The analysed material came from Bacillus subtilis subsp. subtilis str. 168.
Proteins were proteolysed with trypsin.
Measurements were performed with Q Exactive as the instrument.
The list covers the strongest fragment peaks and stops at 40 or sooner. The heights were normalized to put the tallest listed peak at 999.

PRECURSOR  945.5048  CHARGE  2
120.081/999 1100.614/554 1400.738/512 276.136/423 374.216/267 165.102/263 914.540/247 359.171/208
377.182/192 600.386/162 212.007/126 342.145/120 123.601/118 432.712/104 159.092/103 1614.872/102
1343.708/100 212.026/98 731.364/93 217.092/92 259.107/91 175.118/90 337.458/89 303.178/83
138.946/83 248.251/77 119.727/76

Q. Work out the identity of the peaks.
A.
* 175.118 = y1
* 303.178 = y2
* 374.216 = y3
* 600.386 = y5
* 914.540 = y8
* 1100.614 = y9
* 1343.708 = y11
* 1400.738 = y12
* 1614.872 = y14
* 276.136 = b2
* 377.182 = b3
* 259.107 = b2-NH3
* 359.171 = b3-H2O
* 120.081 = Imm-F
* 159.092 = Imm-W

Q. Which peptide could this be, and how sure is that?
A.
#1 FQTLGGWWSQVLLAQR [near certain]